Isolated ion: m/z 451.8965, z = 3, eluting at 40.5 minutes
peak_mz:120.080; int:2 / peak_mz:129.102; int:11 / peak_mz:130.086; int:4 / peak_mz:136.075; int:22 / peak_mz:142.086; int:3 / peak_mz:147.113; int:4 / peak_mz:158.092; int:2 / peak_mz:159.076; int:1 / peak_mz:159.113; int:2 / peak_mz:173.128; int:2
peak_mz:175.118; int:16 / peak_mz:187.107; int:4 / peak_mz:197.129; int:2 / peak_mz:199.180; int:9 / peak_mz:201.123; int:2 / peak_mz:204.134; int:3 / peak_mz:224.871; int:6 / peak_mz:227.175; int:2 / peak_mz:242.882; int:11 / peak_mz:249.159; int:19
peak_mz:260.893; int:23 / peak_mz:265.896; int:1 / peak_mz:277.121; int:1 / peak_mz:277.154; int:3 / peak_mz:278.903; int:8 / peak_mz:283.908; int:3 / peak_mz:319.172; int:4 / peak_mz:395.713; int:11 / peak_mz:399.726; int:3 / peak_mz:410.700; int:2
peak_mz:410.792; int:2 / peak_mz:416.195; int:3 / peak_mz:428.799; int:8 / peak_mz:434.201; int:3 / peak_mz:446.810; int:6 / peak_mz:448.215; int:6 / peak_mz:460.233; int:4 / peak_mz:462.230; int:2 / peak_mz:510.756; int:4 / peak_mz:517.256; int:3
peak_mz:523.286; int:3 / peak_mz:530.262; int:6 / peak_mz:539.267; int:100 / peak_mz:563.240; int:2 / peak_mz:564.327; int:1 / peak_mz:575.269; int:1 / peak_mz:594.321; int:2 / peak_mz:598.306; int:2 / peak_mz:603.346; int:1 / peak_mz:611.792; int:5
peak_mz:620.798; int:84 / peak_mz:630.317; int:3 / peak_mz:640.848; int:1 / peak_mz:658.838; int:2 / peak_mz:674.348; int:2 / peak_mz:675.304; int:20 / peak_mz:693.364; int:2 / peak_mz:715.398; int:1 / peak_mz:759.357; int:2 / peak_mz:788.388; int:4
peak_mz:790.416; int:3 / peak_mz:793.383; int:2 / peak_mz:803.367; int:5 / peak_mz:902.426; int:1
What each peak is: 136.075 imm. Y | 158.092 y1-NH3 | 159.076 GT internal | 173.128 TV-CO internal | 175.118 y1 | 201.123 TV internal | 249.159 a2 | 277.154 b2 | 319.172 y3 | 410.700 y7²⁺ | 448.215 y4 | 460.233 y8²⁺ | 510.756 y9²⁺ | 530.262 y10-H2O²⁺ | 539.267 y10²⁺ | 563.240 y5 | 611.792 y11-H2O²⁺ | 620.798 y11²⁺ | 803.367 y7-NH3 | 902.426 y8-NH3
Candidates, best first:
1. IYGTVTRDESGR [0.99]
PTMs: none; Formula: C56H92N18O21; Monoisotopic mass: 1352.6684 Da; Precursor mass error: -0.6 ppm; Cleavages seen: 9 of 11; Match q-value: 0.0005; From protein: DUF5666 domain-containing protein (CLOSTASPAR_05662, C0D8R3); Location: 71-82; Neutral mass: 1352.668 Da

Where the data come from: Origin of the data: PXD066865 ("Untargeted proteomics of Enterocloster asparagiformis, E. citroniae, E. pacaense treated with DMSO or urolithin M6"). The sample: material: cell lysate; treatment: vehicle (DMSO); time: 4 h. The proteins had been digested by trypsin. Mass spectrometer: Orbitrap Fusion.